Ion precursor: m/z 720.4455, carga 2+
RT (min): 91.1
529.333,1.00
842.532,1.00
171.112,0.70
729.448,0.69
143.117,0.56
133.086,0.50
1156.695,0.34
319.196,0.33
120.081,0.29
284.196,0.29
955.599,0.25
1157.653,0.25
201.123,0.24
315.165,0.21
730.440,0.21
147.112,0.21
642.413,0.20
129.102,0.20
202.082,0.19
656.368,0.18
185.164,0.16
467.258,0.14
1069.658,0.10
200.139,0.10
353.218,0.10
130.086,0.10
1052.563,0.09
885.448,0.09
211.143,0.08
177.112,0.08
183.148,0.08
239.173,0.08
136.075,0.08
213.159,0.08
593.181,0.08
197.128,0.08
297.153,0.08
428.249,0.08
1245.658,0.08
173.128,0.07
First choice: AVISNILSLPITAK
Chance of being right: 99%
Modifications: none
Mass error: +0.4 ppm
Share of listed intensity explained: 75%
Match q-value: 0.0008
Protein match: Tenascin-R (TNR, Q92752)
Protein positions: 397-410
Species: Homo sapiens
Cleavage: one end was not made by the enzyme
Labelled peaks: 529.33 y5, 842.53 y8, 171.11 b2, 729.45 y7, 143.12 a2, 1156.70 y11, 319.20 y3, 284.20 b3, 201.12 y2-NH3, 315.17 int(ISN), 147.11 y1, 642.41 y6, 129.10 y1-H2O, 202.08 int(SN), 185.16 int(VI-CO), 467.26 b5-H2O, 1069.66 y10, 200.14 y2-H2O, 353.22 b4-H2O, 130.09 y1-NH3, 211.14 int(LP), 183.15 int(LP-CO), 213.16 int(VI), 297.15 int(ISN-H2O), 428.25 int(ISNI)

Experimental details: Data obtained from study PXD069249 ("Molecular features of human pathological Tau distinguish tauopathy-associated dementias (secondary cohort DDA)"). The sample was taken from Homo sapiens. Conditions of this sample: material: brain tissue, Brodmann area 39; extract: sarkosyl-insoluble fraction; clinical group: Pick's disease. Enzyme used for proteolysis: trypsin. Recorded with HCD fragmentation (instrument: Q Exactive HF).